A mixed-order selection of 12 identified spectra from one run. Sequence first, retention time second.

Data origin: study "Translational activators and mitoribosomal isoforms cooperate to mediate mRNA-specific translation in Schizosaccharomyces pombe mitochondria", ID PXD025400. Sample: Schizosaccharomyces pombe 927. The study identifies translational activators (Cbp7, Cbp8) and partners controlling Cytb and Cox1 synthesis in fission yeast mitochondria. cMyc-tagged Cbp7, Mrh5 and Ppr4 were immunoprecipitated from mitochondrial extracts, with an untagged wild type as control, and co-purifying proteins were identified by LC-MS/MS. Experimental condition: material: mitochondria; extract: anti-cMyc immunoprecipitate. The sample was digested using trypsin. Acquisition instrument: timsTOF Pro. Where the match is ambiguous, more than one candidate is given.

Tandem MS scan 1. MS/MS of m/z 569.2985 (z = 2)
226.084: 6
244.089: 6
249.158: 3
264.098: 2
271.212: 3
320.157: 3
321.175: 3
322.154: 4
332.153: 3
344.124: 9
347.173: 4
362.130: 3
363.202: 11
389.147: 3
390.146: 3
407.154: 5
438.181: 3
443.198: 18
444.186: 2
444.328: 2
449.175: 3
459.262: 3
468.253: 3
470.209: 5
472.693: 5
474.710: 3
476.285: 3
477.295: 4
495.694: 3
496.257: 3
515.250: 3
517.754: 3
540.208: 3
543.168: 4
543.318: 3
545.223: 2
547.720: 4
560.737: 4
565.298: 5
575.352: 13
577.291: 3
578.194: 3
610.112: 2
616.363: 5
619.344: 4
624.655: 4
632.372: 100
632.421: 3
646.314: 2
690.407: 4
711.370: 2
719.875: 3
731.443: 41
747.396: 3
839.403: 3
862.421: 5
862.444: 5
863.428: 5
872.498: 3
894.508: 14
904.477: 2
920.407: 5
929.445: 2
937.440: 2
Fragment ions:
363.202	y3 +STR
476.285	y4 +I
575.352	y5 +V
632.372	y6 +G
731.443	y7 +V
894.508	y8 +Y
244.089	b2 +EN
407.154	b3 +Y
862.421	b8
459.262	y4-NH3
496.257	y9-NH3²⁺
226.084	b2-H2O
389.147	b3-H2O
863.428	b8 iso1
Candidates, best first:
1) ENYVGVISTR	0.99
RT: 55.0 min

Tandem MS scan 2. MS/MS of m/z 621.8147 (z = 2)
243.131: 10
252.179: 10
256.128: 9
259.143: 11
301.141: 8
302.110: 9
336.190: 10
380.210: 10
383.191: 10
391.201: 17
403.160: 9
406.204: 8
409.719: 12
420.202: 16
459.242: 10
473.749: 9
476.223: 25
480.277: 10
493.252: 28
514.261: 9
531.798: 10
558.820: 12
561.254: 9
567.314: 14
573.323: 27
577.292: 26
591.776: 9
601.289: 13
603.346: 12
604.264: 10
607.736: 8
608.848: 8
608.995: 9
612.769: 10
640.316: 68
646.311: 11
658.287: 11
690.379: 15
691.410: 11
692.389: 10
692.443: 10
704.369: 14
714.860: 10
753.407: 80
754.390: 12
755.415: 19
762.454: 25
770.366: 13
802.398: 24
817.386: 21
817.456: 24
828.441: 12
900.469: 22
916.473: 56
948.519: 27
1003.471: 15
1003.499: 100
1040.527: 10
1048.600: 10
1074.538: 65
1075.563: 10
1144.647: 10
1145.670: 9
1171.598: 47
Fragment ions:
493.252	y4
640.316	y5 +F
753.407	y6 +L
916.473	y7 +Y
1003.499	y8 +S
1074.538	y9 +A
1171.598	y10 +P
476.223	y4-NH3
577.292	y10-H2O²⁺
256.128	int PAS
Candidates, best first:
1) APASYLFNGFR	0.99
RT: 74.7 min

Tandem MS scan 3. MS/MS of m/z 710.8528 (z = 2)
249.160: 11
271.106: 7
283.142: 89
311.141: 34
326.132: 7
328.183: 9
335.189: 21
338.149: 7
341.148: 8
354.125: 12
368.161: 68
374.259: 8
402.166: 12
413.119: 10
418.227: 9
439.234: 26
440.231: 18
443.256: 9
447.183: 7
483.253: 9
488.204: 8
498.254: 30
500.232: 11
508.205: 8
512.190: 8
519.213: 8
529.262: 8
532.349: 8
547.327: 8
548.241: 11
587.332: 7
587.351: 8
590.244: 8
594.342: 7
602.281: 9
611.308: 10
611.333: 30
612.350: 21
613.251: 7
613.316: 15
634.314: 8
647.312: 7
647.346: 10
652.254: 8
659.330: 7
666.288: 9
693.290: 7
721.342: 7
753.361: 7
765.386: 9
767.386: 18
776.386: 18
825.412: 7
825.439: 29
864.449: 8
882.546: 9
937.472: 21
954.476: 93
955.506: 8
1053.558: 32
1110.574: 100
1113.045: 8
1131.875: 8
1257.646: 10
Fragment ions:
335.189	y3 +TSK
498.254	y4 +Y
611.333	y5 +L
825.439	y7 +DV
954.476	y8 +E
1053.558	y9 +V
1110.574	y10 +G
1257.646	y11 +F
311.141	b2 +YF
368.161	b3 +G
693.290	b6-H2O
283.142	a2
Candidates, best first:
1) YFGVEDVLYTSK	0.99
RT: 79.1 min

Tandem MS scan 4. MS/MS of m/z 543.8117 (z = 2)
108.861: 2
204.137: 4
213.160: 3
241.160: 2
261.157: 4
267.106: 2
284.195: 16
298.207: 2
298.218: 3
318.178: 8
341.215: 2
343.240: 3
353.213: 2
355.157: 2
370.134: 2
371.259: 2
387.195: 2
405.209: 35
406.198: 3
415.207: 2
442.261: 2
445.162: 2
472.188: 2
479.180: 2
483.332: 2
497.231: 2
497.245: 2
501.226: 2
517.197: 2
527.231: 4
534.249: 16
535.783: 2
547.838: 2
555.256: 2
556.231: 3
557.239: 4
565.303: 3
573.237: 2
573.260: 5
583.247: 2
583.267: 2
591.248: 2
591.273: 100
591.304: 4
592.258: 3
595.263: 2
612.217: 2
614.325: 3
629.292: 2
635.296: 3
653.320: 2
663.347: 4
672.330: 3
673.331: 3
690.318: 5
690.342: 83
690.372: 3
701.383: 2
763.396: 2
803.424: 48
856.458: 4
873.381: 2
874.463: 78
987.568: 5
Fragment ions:
204.137	y2 +GK
261.157	y3 +G
318.178	y4 +G
405.209	y5 +S
534.249	y6 +E
591.273	y7 +G
690.342	y8 +V
803.424	y9 +L
874.463	y10 +A
213.160	b2 +VI
284.195	b3 +A
387.195	y5-H2O
573.260	y7-H2O
672.330	y8-H2O
856.458	y10-H2O
Candidates, best first:
1) VIALVGESGGGK	0.99
RT: 50.3 min

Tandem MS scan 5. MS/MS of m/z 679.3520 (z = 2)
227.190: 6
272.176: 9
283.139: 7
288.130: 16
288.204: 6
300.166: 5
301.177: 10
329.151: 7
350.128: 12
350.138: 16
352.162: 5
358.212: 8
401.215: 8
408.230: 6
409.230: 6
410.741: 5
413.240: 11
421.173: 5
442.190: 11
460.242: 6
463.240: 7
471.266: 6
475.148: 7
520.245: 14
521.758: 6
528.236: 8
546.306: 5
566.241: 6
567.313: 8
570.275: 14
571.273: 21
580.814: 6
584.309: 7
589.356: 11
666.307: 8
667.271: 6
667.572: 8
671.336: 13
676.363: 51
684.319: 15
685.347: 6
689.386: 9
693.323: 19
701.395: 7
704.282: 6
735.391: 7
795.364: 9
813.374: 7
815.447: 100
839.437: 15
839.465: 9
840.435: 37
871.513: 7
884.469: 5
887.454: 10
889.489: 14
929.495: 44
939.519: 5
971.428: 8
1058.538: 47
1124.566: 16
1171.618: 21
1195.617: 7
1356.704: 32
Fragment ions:
589.356	y5
815.447	y7 +PE
408.230	y7²⁺
929.495	y8 +N
1058.538	y9 +E
1171.618	y10 +L
272.176	a2
401.215	a3
570.275	int PETLE
Candidates, best first:
1) WLENPETLEVK	0.99
RT: 69.2 min

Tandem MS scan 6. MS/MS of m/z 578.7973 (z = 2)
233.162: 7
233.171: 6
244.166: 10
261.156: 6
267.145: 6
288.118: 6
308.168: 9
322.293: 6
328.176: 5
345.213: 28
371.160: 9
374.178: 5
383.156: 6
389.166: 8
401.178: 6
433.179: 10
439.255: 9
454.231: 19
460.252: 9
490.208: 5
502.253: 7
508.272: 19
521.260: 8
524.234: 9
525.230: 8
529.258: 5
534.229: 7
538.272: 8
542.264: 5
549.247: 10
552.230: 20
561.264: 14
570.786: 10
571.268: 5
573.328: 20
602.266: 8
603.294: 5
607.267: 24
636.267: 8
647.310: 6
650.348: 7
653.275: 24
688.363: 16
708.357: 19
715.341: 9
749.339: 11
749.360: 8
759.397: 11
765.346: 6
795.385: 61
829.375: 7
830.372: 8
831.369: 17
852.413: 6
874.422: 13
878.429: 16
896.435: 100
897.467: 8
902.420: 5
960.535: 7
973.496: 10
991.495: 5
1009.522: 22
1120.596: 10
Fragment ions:
244.166	y2 +PK
345.213	y3 +T
508.272	y4 +Y
708.357	y6 +EA
795.385	y7 +S
896.435	y8 +T
1009.522	y9 +L
261.156	b2 +FL
878.429	y8-H2O
991.495	y9-H2O
233.162	a2
288.118	int SEA
389.166	int TSEA
Candidates, best first:
1) FLTSEAYTPK	0.99
RT: 53.6 min

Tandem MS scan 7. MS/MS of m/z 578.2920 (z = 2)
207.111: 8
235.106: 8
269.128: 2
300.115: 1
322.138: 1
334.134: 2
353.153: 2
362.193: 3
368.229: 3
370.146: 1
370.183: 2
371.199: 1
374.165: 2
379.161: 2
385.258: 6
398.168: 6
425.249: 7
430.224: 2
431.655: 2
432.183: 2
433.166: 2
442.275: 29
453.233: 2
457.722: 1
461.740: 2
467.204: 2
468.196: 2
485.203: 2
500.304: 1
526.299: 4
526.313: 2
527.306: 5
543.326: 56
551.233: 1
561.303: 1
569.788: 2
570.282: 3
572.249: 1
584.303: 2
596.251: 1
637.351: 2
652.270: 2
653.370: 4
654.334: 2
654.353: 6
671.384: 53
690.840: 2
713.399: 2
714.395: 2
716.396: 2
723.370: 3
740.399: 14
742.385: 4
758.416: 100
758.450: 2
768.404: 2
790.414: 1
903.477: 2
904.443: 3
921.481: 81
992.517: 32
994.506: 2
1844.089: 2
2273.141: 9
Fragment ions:
385.258	y3 +PLR
442.275	y4 +G
543.326	y5 +T
671.384	y6 +Q
758.416	y7 +S
921.481	y8 +Y
992.517	y9 +A
235.106	b2 +YA
398.168	b3 +Y
485.203	b4 +S
368.229	y3-NH3
425.249	y4-NH3
526.299	y5-NH3
653.370	y6-H2O
654.353	y6-NH3
740.399	y7-H2O
371.199	y7-NH3²⁺
903.477	y8-H2O
904.443	y8-NH3
207.111	a2
322.138	int AYS
374.165	int SQTG
379.161	int YSQ
Candidates, best first:
1) YAYSQTGPLR	0.99
RT: 45.0 min

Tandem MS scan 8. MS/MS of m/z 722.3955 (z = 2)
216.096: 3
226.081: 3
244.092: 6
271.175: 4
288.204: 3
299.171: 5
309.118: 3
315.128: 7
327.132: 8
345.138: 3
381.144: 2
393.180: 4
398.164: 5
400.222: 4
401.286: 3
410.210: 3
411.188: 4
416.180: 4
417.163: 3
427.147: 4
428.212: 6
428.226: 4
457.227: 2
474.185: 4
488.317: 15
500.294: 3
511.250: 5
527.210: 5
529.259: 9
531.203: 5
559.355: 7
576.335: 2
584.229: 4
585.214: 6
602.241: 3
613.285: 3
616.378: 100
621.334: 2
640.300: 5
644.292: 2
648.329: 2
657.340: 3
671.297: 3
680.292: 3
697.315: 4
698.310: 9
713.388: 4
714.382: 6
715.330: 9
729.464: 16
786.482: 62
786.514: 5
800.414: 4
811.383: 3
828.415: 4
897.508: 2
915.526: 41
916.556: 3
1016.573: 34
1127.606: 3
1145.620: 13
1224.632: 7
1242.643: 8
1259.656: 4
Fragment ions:
288.204	y2 +LR
401.286	y3 +I
488.317	y4 +S
559.355	y5 +A
616.378	y6 +G
729.464	y7 +I
786.482	y8 +G
915.526	y9 +E
1016.573	y10 +T
1145.620	y11 +E
1259.656	y12 +N
299.171	b3 +IAN
428.212	b4 +E
529.259	b5 +T
715.330	b7 +EG
828.415	b8 +I
897.508	y9-H2O
1127.606	y11-H2O
1242.643	y12-NH3
621.334	y12-H2O²⁺
657.340	y13-NH3²⁺
411.188	b4-NH3
511.250	b5-H2O
640.300	b6-H2O
697.315	b7-H2O
811.383	b8-NH3
271.175	a3
800.414	a8
713.388	prec-H2O²⁺
216.096	int GAS
226.081	int NE-H2O
244.092	int NE
315.128	int ANE
327.132	int NET-H2O
345.138	int NET
416.180	int ANET
417.163	int ETEG
474.185	int NETE
Candidates, best first:
1) IANETEGIGASILR	0.99
RT: 66.6 min

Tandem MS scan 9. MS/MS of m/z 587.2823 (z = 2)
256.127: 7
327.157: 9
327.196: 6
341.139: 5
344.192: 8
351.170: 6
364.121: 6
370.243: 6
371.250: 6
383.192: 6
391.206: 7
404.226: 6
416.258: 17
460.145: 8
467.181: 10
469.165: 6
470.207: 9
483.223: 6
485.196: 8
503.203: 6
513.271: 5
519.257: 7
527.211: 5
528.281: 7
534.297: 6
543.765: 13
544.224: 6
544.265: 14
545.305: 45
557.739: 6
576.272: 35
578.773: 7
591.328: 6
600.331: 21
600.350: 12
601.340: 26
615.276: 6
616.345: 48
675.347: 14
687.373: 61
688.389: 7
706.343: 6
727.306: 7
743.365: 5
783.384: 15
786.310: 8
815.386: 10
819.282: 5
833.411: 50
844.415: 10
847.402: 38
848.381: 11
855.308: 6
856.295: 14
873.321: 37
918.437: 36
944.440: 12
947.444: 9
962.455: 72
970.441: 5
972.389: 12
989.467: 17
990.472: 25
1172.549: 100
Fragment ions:
600.331	y5
687.373	y6 +S
344.192	y6²⁺
847.402	y7 +C[Carbamidomethyl]
918.437	y8 +A
989.467	y9 +A
543.765	y10²⁺ +P
256.127	b3 +SPA
786.310	b8
370.243	y3-H2O
578.773	prec-NH3²⁺
544.265	y10²⁺ iso1
Candidates, best first:
1) SPAAC[Carbamidomethyl]SPDQLK	0.99
Probably co-isolated: VIEGTVGDQTR, 2+, precursor 587.81. Ions: y3 404.226, y5 576.272, y6 675.347, y8 833.411, y9 962.455
RT: 35.2 min

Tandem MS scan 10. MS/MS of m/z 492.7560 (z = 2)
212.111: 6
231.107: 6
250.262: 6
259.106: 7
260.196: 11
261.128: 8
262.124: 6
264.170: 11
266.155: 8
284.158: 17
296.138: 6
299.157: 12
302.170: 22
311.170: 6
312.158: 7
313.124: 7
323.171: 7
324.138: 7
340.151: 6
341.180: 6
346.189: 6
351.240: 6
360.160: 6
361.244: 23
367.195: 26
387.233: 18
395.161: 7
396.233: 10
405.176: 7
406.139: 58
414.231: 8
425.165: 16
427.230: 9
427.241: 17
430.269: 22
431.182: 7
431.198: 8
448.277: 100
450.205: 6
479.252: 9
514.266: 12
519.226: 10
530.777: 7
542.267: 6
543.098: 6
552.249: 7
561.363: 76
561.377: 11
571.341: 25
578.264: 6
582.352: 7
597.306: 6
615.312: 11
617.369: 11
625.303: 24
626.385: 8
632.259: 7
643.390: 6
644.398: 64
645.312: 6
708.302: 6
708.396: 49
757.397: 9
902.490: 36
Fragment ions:
260.196	y2 +LK
361.244	y3 +T
448.277	y4 +S
561.363	y5 +I
708.396	y6 +M[Oxidation]
430.269	y4-H2O
644.398	y6-CH4SO
346.189	y6-NH3²⁺
259.106	b2-H2O
406.139	b3-H2O
519.226	b4-H2O
302.170	int IST
Candidates, best first:
1) EFM[Oxidation]ISTLK	0.99
RT: 59.4 min

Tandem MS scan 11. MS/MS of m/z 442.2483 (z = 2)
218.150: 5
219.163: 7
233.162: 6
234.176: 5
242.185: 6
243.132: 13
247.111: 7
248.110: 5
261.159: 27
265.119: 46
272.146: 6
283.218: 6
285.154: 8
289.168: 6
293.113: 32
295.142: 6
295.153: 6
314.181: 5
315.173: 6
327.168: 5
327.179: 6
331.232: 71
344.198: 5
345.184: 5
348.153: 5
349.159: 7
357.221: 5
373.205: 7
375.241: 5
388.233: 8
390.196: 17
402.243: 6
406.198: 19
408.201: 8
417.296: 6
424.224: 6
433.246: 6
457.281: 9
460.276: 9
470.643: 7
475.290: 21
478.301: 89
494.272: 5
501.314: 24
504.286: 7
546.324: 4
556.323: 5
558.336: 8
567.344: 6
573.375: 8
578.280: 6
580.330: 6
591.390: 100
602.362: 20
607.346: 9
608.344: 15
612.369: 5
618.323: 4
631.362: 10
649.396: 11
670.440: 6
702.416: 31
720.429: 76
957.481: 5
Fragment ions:
218.150	y2 +AK
331.232	y3 +L
478.301	y4 +F
591.390	y5 +L
720.429	y6 +E
293.113	b2 +YE
406.198	b3 +L
702.416	y6-H2O
265.119	a2
433.246	prec-H2O²⁺
243.132	int EL
261.159	int LF
Candidates, best first:
1) YELFLAK	0.99
RT: 64.9 min

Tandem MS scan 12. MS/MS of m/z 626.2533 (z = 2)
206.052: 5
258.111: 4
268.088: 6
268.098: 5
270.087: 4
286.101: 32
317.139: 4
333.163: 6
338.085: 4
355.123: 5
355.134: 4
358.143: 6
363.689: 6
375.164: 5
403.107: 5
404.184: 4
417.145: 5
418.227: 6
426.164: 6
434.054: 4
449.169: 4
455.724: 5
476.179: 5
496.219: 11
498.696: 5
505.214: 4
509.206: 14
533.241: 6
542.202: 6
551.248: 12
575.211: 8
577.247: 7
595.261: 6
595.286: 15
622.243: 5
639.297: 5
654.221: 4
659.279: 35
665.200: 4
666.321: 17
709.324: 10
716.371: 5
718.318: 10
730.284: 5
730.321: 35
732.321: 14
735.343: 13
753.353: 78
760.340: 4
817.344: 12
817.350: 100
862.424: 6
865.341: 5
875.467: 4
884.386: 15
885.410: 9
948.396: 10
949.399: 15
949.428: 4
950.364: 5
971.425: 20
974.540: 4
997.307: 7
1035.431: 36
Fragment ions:
496.219	y4
659.279	y5 +Y
730.321	y6 +A
817.350	y7 +S
948.396	y8 +M
1035.431	y9 +S
595.286	y5-CH4SO
666.321	y6-CH4SO
753.353	y7-CH4SO
971.425	y9-CH4SO
509.206	y9-H2O²⁺
286.101	b3-H2O
417.145	b4-H2O
575.211	b6-H2O
Candidates, best first:
1) DTSMSAYM[Oxidation]SSR	0.99
RT: 36.5 min